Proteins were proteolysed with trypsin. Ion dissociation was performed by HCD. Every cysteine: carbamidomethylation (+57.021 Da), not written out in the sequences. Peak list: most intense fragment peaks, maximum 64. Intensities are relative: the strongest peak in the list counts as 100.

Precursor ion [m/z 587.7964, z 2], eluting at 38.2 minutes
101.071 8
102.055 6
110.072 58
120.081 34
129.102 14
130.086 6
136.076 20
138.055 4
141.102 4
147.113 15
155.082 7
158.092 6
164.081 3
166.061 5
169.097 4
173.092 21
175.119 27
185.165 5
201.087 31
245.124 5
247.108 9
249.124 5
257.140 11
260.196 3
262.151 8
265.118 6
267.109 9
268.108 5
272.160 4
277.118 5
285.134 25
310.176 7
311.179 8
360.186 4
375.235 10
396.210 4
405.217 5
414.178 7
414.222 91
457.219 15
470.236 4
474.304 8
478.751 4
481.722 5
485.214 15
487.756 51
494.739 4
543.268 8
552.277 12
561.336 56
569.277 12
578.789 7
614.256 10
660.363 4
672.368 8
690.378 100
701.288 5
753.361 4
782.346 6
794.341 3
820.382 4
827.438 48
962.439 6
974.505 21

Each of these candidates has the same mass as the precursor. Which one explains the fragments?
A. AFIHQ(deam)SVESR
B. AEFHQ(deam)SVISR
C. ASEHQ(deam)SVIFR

B

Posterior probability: 0.99
Interpreted peaks:
m/z 175.119: y1
m/z 262.151: y2
m/z 375.235: y3
m/z 474.304: y4
m/z 561.336: y5
m/z 690.378: y6
m/z 827.438: y7
m/z 414.222: y7²⁺
m/z 974.505: y8
m/z 487.756: y8²⁺
m/z 552.277: y9²⁺
m/z 201.087: b2
m/z 485.214: b4
m/z 614.256: b5
m/z 701.288: b6
m/z 158.092: y1-NH3
m/z 245.124: y2-NH3
m/z 672.368: y6-H2O
m/z 405.217: y7-H2O²⁺
m/z 478.751: y8-H2O²⁺
m/z 543.268: y9-H2O²⁺
m/z 782.346: b7-H2O
m/z 173.092: a2
m/z 457.219: a4
m/z 578.789: prec-H2O²⁺
m/z 249.124: internal-EF-CO
m/z 257.140: internal-FH-CO
m/z 267.109: internal-HQ(deam)
m/z 277.118: internal-EF
m/z 285.134: internal-FH
m/z 414.178: internal-EFH
m/z 102.055: E immonium
m/z 110.072: H immonium
m/z 120.081: F immonium